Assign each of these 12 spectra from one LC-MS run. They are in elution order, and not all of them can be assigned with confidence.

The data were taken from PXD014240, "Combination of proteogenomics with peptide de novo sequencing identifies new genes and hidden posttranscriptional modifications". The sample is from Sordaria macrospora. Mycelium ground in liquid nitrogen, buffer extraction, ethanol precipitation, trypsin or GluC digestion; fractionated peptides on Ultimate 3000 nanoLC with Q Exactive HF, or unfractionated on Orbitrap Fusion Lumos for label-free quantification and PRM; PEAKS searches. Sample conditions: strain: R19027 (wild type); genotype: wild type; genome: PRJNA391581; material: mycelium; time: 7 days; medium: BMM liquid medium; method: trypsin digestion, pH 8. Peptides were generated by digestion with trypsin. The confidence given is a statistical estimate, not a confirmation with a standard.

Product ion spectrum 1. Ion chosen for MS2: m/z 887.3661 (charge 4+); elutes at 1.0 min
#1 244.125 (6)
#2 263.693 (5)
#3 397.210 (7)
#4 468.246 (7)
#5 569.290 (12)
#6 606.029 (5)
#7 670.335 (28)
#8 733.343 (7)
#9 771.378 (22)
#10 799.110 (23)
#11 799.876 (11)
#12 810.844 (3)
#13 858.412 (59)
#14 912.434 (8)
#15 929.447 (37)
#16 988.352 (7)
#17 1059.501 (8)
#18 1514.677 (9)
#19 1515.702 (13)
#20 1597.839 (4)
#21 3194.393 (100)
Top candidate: no confident match
Measured neutral mass: 3545.435 Da

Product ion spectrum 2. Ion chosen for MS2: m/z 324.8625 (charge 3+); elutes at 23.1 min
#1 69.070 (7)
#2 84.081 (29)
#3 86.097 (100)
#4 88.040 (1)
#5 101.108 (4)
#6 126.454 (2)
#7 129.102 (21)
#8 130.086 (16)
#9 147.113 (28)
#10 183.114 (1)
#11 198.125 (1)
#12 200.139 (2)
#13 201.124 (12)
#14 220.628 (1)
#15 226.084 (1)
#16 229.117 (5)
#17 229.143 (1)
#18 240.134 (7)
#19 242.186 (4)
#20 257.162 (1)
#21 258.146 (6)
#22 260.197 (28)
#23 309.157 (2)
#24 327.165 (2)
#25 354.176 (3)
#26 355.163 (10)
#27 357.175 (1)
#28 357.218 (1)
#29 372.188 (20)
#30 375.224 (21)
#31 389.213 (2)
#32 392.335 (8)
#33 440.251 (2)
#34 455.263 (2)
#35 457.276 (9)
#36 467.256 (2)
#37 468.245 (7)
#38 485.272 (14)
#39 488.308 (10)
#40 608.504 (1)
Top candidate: KQVEEVLK
Confidence: 80%
Measured neutral mass: 971.566 Da
Labelled peaks: 84.08 (immonium K-NH3), 86.10 (immonium L/I), 101.11 (a1), 129.10 (y1-H2O), 130.09 (y1-NH3), 147.11 (y1), 201.12 (internal-VE-CO), 229.12 (internal-VE), 240.13 (b2-NH3), 242.19 (y2-H2O), 257.16 (b2), 260.20 (y2), 357.18 (internal-QVE), 457.28 (a4), 468.25 (b4-NH3), 485.27 (b4), 488.31 (y4)

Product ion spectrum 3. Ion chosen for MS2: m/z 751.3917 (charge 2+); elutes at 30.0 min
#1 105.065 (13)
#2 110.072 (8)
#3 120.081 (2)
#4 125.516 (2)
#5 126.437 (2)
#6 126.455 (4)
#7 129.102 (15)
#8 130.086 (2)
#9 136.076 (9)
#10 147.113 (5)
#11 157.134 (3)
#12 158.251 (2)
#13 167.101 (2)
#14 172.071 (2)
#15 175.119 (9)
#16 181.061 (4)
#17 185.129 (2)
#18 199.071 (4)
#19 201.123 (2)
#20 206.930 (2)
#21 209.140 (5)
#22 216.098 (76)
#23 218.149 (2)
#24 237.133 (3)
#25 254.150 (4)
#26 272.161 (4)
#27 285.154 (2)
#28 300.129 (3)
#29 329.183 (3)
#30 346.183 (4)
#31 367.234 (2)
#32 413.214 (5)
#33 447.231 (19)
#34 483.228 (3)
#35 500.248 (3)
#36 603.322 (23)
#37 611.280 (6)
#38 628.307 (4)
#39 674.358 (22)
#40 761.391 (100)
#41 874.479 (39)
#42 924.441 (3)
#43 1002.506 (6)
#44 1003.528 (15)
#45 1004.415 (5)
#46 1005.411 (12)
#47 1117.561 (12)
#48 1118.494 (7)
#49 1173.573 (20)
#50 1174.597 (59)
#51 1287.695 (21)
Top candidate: unassigned
Measured neutral mass: 1500.769 Da

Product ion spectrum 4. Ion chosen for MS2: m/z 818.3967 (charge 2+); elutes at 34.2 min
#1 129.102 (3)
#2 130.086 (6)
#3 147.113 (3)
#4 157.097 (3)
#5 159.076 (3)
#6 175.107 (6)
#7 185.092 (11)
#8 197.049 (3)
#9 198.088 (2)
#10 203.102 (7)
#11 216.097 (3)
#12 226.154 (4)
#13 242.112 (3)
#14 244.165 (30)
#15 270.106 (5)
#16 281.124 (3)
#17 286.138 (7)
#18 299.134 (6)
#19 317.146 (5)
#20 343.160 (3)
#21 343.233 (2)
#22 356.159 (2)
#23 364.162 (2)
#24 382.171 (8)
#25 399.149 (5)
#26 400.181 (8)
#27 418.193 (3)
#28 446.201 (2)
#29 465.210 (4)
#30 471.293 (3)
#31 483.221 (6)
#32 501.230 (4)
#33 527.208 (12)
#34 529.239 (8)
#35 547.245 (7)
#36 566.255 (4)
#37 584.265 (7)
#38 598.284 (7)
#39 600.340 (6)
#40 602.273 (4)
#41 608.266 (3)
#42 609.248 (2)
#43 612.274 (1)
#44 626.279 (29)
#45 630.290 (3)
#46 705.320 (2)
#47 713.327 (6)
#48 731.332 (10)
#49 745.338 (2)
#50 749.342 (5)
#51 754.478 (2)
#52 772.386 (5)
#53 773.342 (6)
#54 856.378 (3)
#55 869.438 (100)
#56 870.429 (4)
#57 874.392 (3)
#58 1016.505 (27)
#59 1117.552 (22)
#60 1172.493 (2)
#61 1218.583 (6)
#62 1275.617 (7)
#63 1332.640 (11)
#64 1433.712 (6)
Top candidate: unknown
Measured neutral mass: 1634.779 Da

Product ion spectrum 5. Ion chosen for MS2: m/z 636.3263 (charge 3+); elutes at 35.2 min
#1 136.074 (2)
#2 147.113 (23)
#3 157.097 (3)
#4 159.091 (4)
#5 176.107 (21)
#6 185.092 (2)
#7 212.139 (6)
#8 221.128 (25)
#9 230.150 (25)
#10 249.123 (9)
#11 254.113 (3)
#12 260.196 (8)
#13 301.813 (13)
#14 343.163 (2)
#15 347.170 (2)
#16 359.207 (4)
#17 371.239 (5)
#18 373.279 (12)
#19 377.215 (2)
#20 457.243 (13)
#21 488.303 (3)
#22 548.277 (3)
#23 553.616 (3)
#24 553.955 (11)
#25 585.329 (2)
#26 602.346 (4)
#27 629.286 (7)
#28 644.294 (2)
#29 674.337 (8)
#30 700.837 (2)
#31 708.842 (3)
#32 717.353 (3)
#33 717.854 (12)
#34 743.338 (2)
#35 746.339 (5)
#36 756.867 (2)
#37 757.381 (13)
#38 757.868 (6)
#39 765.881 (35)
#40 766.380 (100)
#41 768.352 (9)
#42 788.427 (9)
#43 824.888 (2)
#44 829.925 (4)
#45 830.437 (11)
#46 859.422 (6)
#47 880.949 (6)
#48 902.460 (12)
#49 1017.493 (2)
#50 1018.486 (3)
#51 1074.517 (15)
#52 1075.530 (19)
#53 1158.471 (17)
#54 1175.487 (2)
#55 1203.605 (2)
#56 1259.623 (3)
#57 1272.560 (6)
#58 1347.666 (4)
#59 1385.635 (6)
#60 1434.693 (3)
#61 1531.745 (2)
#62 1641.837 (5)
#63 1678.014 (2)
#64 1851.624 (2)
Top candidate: unidentified
Measured neutral mass: 1905.957 Da

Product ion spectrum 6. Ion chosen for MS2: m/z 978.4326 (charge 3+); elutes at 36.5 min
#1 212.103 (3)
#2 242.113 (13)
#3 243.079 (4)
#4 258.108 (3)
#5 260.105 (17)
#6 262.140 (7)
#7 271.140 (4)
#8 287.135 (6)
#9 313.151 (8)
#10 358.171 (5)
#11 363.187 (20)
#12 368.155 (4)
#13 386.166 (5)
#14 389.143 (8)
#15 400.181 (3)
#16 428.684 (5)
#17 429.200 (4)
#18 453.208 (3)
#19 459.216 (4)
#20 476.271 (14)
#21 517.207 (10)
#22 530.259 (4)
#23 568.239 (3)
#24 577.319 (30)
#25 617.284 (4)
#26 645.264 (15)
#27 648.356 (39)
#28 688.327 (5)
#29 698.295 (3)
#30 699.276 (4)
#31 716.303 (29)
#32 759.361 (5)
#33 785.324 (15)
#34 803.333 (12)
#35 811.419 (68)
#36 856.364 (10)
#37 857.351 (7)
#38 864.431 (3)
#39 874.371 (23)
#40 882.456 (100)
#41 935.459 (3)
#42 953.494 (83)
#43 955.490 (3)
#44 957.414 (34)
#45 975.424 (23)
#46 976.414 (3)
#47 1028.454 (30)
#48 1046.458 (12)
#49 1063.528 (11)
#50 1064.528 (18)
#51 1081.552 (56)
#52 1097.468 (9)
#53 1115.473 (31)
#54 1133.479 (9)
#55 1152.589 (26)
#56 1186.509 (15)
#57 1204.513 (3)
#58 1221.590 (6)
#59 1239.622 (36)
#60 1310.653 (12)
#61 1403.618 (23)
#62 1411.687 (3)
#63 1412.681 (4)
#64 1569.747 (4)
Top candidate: no peptide assigned
Measured neutral mass: 2932.276 Da

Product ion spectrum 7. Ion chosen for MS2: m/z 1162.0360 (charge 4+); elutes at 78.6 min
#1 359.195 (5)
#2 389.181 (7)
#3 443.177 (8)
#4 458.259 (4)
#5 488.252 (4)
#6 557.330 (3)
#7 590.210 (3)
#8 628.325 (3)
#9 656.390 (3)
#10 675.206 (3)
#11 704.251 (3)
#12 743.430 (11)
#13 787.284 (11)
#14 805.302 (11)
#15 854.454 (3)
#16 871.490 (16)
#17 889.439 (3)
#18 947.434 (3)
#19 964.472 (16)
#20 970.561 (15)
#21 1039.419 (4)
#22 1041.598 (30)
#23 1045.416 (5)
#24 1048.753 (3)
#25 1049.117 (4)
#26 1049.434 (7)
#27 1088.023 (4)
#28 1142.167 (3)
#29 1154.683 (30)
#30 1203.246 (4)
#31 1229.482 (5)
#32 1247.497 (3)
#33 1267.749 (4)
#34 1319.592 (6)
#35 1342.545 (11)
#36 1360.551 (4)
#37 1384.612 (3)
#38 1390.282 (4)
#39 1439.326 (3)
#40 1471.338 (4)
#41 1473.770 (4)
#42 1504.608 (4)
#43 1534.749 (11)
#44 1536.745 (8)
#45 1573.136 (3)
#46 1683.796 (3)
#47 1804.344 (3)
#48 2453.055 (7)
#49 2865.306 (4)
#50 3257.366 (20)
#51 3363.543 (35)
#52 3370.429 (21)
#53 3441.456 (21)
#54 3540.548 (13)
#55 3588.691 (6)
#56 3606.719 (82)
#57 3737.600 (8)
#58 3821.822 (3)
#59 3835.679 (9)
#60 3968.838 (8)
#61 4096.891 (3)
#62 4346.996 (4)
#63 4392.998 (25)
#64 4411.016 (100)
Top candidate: no confident match
Measured neutral mass: 4644.115 Da

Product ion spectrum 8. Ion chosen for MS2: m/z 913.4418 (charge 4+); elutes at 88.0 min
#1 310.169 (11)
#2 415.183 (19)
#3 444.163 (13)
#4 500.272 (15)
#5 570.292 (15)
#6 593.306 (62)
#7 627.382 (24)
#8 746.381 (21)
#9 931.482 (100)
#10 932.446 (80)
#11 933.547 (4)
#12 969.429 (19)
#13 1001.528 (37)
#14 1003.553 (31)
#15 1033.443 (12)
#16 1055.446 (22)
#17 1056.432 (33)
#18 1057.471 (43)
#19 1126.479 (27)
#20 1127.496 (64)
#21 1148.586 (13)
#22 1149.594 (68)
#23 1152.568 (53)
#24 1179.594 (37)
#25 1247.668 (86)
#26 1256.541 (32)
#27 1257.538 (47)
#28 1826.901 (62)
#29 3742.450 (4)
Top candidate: no peptide assigned
Measured neutral mass: 3649.738 Da

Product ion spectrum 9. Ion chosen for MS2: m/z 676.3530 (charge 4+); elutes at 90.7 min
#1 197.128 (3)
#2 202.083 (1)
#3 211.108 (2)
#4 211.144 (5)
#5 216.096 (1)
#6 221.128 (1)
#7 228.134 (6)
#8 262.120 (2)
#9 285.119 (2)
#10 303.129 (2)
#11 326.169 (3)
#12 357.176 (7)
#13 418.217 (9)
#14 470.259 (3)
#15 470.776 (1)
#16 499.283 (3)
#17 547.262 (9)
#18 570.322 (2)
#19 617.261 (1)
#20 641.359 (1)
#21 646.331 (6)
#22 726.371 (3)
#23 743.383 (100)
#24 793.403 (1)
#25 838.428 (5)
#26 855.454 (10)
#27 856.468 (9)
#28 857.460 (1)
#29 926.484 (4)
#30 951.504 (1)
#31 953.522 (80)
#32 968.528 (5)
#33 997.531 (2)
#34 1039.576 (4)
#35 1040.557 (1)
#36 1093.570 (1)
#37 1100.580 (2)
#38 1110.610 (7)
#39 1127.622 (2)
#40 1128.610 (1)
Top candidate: no confident match
Measured neutral mass: 2701.383 Da

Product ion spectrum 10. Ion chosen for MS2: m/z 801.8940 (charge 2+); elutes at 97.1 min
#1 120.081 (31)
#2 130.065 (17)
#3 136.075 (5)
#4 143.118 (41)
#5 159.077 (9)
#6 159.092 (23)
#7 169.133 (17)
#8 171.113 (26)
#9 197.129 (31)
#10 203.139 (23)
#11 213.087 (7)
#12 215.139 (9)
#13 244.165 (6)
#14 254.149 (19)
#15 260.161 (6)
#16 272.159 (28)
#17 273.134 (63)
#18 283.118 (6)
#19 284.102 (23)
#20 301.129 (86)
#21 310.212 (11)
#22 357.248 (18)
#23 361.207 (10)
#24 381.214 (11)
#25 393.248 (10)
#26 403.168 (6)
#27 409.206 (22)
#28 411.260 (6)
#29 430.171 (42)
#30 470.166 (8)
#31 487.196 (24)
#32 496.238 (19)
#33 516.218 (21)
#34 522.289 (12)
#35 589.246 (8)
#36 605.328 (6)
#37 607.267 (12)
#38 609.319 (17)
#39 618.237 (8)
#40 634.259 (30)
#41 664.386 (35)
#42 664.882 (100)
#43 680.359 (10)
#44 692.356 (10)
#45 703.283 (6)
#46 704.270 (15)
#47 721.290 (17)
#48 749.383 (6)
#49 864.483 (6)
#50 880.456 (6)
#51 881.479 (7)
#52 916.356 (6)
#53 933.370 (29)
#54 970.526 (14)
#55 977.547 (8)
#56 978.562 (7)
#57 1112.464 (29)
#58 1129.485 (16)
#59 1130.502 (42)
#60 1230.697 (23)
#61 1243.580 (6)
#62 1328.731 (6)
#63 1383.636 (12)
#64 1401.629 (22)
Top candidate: none found
Measured neutral mass: 1601.773 Da

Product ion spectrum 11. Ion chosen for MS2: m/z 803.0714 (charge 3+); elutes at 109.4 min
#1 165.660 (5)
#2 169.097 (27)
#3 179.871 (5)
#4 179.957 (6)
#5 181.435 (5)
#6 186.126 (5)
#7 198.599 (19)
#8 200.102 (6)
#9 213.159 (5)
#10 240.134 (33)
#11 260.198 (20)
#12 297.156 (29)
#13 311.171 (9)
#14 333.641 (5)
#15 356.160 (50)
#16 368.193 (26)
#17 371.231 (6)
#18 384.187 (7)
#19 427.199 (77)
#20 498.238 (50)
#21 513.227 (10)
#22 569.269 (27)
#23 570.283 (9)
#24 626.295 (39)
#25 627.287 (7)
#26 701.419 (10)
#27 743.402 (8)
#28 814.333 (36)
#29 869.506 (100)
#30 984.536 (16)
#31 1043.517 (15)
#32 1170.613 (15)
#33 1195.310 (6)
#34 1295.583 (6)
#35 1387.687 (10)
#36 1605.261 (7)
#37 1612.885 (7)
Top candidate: not identified
Measured neutral mass: 2406.192 Da

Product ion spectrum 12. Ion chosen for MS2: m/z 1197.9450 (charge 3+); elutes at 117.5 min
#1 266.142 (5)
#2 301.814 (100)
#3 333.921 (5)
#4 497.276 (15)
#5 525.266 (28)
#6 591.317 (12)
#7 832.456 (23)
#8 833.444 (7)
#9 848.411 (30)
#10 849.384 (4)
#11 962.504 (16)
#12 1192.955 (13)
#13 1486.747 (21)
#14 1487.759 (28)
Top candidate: no reliable match
Measured neutral mass: 3590.813 Da